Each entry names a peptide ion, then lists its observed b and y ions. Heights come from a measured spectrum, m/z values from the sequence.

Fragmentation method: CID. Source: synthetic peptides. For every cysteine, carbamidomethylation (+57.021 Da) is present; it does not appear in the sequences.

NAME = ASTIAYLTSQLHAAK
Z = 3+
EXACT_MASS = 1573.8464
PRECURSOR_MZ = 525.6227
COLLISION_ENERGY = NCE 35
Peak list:
159.076,0.02 b2
213.627,0.01 y4^2
218.150,0.01 y2
260.124,0.01 b3
270.169,0.01 y5^2
289.187,0.01 y3
334.198,0.01 y6^2
373.208,0.03 b4
377.714,0.03 y7^2
426.246,0.03 y4
428.238,0.04 y8^2
444.245,0.02 b5
484.780,0.03 y9^2
539.330,0.01 y5
566.311,0.17 y10^2
601.830,0.61 y11^2
607.309,0.01 b6
643.841,0.01 b12^2
658.372,0.23 y12^2
708.896,1.00 y13^2
714.878,0.01 b14^2
720.393,0.01 b7
752.412,0.10 y14^2
754.421,0.01 y7
821.440,0.01 b8
855.468,0.01 y8
908.472,0.01 b9
968.552,0.01 y9
1036.531,0.01 b10
1149.615,0.01 b11

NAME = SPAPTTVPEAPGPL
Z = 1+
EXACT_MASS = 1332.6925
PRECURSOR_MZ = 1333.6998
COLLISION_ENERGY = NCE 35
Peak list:
383.229,0.10 y4
454.230,0.07 b5
454.266,0.07 y5
555.277,0.01 b6
583.309,0.01 y6
654.346,0.17 b7
680.361,1.00 y7
751.398,0.04 b8
779.430,0.05 y8
880.441,0.12 b9
880.477,0.12 y9
951.478,0.73 b10
981.525,0.01 y10
1048.531,0.03 b11
1078.578,0.24 y11
1105.552,0.08 b12
1149.615,0.15 y12
1202.605,0.03 b13
1246.668,0.02 y13

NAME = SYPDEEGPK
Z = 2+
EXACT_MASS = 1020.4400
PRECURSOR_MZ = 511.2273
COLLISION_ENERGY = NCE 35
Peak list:
147.113,0.01 y1
244.166,0.01 y2
251.103,0.28 b2
301.187,0.01 y3
348.155,0.01 b3
386.180,1.00 y7^2
430.230,0.01 y4
463.182,0.01 b4
467.711,0.01 y8^2
559.272,0.01 y5
592.225,0.01 b5
674.299,0.01 y6
721.268,0.01 b6
771.352,0.98 y7
778.289,0.01 b7
875.342,0.01 b8

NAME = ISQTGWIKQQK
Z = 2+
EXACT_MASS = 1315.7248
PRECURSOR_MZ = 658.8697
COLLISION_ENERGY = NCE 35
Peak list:
201.123,0.01 b2
275.171,0.05 y2
329.182,0.02 b3
403.230,0.15 y3
415.748,0.01 y6^2
430.230,0.09 b4
444.259,0.02 y7^2
487.251,0.02 b5
494.782,0.06 y8^2
521.788,0.01 b9^2
531.325,0.46 y4
558.812,0.35 y9^2
585.817,0.06 b10^2
602.328,1.00 y10^2
644.409,0.39 y5
673.330,0.10 b6
786.414,0.14 b7
830.488,0.25 y6
887.510,0.60 y7
914.509,0.07 b8
988.557,0.48 y8
1042.568,0.15 b9
1116.616,0.05 y9
1170.627,0.17 b10
1203.648,0.02 y10

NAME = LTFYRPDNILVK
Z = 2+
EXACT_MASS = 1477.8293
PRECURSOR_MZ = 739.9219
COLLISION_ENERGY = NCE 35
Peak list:
215.139,0.01 b2
246.181,0.17 y2
351.213,0.01 y6^2
359.265,0.14 y3
362.207,0.01 b3
447.229,0.02 b7^2
472.349,0.06 y4
504.251,0.14 b8^2
525.271,0.04 b4
559.322,0.06 y9^2
560.793,0.68 b9^2
586.392,0.59 y5
617.335,0.23 b10^2
632.856,0.19 y10^2
666.869,0.11 b11^2
681.372,0.31 b5
683.380,0.17 y11^2
701.419,0.07 y6
778.425,0.01 b6
798.472,0.28 y7
893.452,0.88 b7
954.573,0.07 y8
1007.495,0.31 b8
1117.636,0.05 y9
1120.579,0.74 b9
1233.663,1.00 b10
1264.705,0.06 y10
1332.731,0.80 b11
1365.753,0.01 y11

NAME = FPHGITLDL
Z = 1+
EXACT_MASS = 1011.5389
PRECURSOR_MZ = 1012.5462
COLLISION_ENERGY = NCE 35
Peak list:
360.213,0.01 y3
382.187,0.02 b3
439.209,0.01 b4
461.261,0.01 y4
552.293,0.07 b5
574.345,0.01 y5
631.366,0.01 y6
653.341,0.04 b6
766.425,0.13 b7
768.425,1.00 y7
865.478,0.02 y8
881.452,0.18 b8

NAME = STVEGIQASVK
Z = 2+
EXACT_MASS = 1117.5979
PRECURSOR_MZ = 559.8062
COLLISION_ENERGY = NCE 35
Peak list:
189.087,0.07 b2
246.181,0.06 y2
266.658,0.01 y5^2
288.155,0.06 b3
323.200,0.01 y6^2
333.213,0.16 y3
351.711,0.01 y7^2
404.250,0.22 y4
416.232,0.01 y8^2
417.198,0.27 b4
465.766,0.83 y9^2
474.219,0.06 b5
516.290,0.04 y10^2
532.309,0.43 y5
587.304,0.14 b6
645.393,0.16 y6
702.414,1.00 y7
715.362,0.09 b7
786.399,0.12 b8
831.457,0.80 y8
873.431,0.07 b9
930.525,0.40 y9
972.500,0.05 b10
1031.573,0.01 y10

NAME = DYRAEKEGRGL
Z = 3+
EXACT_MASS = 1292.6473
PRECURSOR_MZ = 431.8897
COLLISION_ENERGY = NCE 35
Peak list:
132.102,0.02 y1
173.116,0.01 y3^2
189.123,0.01 y2
218.103,0.01 b3^2
253.622,0.01 b4^2
266.148,0.04 y5^2
279.098,0.01 b2
318.143,0.04 b5^2
330.195,0.21 y6^2
345.224,0.03 y3
382.190,0.25 b6^2
402.246,0.67 y4
430.235,0.01 y8^2
435.199,0.03 b3
446.712,0.15 b7^2
475.222,0.03 b8^2
506.236,0.08 b4
508.286,0.10 y9^2
531.289,1.00 y5
553.273,0.01 b9^2
581.784,0.23 b10^2
589.817,0.17 y10^2
635.278,0.44 b5
659.383,0.09 y6
763.373,0.10 b6
788.426,0.01 y7
859.463,0.01 y8
892.416,0.01 b7
949.437,0.01 b8

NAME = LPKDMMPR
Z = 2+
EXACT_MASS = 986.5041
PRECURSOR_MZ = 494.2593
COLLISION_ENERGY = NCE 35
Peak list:
175.119,0.03 y1
211.144,0.04 b2
272.172,0.08 y2
293.157,0.01 b5^2
325.143,0.01 y5^2
339.239,0.05 b3
389.191,0.65 y6^2
403.212,0.05 y3
407.204,0.04 b7^2
437.717,1.00 y7^2
454.266,0.12 b4
534.253,0.18 y4
585.307,0.03 b5
649.280,0.32 y5
716.347,0.07 b6
777.375,0.19 y6
813.400,0.02 b7
874.427,0.04 y7

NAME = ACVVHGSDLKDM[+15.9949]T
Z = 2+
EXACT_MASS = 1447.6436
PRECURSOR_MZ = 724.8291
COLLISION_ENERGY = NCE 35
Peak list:
232.075,0.13 b2
267.101,0.06 y2
331.143,0.38 b3
356.166,0.04 b7^2
382.128,0.11 y3
413.187,0.01 y7^2
430.212,0.15 b4
441.697,0.02 y8^2
470.221,0.01 b9^2
510.223,0.44 y4
510.227,0.44 y9^2
534.269,0.04 b10^2
559.761,0.20 y10^2
567.271,0.52 b5
609.295,0.28 y11^2
623.307,0.71 y5
624.292,0.39 b6
665.300,0.39 b12^2
689.310,0.14 y12^2
711.324,0.07 b7
738.334,0.07 y6
825.366,0.15 y7
826.351,0.96 b8
882.387,1.00 y8
939.435,0.49 b9
1019.446,0.89 y9
1067.530,0.46 b10
1118.515,0.23 y10
1182.557,0.20 b11
1217.583,0.06 y11
1329.593,0.01 b12

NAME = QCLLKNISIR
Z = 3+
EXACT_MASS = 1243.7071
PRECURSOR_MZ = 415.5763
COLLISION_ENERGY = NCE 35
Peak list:
175.119,0.06 y1
188.121,0.02 y3^2
244.663,0.09 y4^2
288.203,0.15 y2
289.096,0.08 b2
301.685,0.21 y5^2
322.183,0.04 b5^2
365.732,0.49 y6^2
375.235,1.00 y3
379.205,0.06 b6^2
402.181,0.07 b3
422.274,0.15 y7^2
435.747,0.06 b7^2
478.816,0.41 y8^2
479.263,0.41 b8^2
488.319,0.20 y4
515.265,0.12 b4
558.832,0.12 y9^2
602.362,0.28 y5
643.360,0.07 b5
730.457,0.01 y6
757.403,0.01 b6
843.541,0.01 y7
870.487,0.01 b7

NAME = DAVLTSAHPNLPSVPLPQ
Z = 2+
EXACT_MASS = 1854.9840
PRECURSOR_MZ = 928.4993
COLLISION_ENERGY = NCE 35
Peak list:
286.140,0.01 b3
357.213,0.01 y3
399.224,0.01 b4
454.266,0.44 y4
500.271,0.01 b5
553.334,0.04 y5
560.293,0.01 b11^2
587.304,0.01 b6
608.820,0.01 b12^2
635.351,0.01 y12^2
640.366,0.01 y6
652.336,0.01 b13^2
658.341,0.01 b7
678.867,0.01 y13^2
701.870,0.01 b14^2
729.391,0.01 y14^2
737.419,0.26 y7
750.396,0.02 b15^2
785.933,0.02 y15^2
795.400,0.03 b8
806.938,0.04 b16^2
835.467,0.01 y16^2
850.503,0.02 y8
855.465,0.04 b17^2
870.986,0.03 y17^2
892.452,0.01 b9
964.546,0.01 y9
1006.495,0.02 b10
1061.599,0.03 y10
1119.579,0.31 b11
1198.658,0.03 y11
1216.632,0.01 b12
1269.695,0.02 y12
1303.664,0.06 b13
1356.727,0.02 y13
1402.733,1.00 b14
1457.775,0.01 y14
1499.785,0.01 b15
1570.859,0.01 y15
1612.869,0.40 b16
1709.922,0.01 b17

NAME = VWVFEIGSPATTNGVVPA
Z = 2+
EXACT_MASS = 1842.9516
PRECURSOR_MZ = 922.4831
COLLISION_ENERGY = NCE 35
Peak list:
286.155,0.04 b2
286.176,0.04 y3
385.223,0.01 b3
385.245,0.01 y4
442.266,0.01 y5
532.292,0.02 b4
556.309,0.01 y6
657.357,0.01 y7
661.334,0.09 b5
758.404,0.05 y8
774.419,0.15 b6
829.441,0.28 y9
831.440,0.05 b7
926.494,0.01 y10
1013.526,0.04 y11
1015.525,0.02 b9
1070.548,0.16 y12
1086.562,0.05 b10
1183.632,0.11 y13
1187.609,0.03 b11
1288.657,0.03 b12
1312.674,0.03 y14
1402.700,0.02 b13
1459.722,0.03 b14
1459.743,0.03 y15
1558.790,0.14 b15
1558.811,0.14 y16
1657.858,1.00 b16